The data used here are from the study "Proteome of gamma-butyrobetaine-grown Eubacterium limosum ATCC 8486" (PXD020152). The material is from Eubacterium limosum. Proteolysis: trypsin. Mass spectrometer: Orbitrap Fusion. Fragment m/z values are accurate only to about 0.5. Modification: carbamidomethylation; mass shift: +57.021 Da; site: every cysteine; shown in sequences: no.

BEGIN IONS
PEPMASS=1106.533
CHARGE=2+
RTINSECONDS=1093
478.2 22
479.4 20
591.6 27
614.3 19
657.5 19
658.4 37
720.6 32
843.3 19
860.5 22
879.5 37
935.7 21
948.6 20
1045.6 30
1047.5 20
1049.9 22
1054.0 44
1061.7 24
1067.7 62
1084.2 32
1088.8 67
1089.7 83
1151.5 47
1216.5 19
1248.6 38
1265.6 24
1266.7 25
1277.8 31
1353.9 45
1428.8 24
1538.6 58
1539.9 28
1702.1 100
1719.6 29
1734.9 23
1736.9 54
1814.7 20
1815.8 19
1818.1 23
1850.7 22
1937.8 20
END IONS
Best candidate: NIAVIYWSNSENTEIMAEK
Estimated confidence: 0.99
Modifications: none
Elemental formula: C97H150N24O33S
Matched intensity: 40%
Bonds covered: 11 of 18
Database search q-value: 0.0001
Observed mass: 2211.051 Da
Residues whose order the peaks leave open: I2-V4, S10-E11, N12-T13, M16-K19
Peak annotations: y14 = 1702.1, y13 = 1538.6, y10 = 1151.5, y6 = 720.6, b11 = 1277.8, y5 = 591.6, b9 = 1061.7, y11 = 1265.6, b15 = 1734.9, b7 = 860.5, y18²⁺ = 1049.9, y4 = 478.2, y8 = 935.7, y15 = 1814.7, y16-H2O²⁺ = 948.6, y15 M+1 = 1815.8, b6-NH3 = 657.5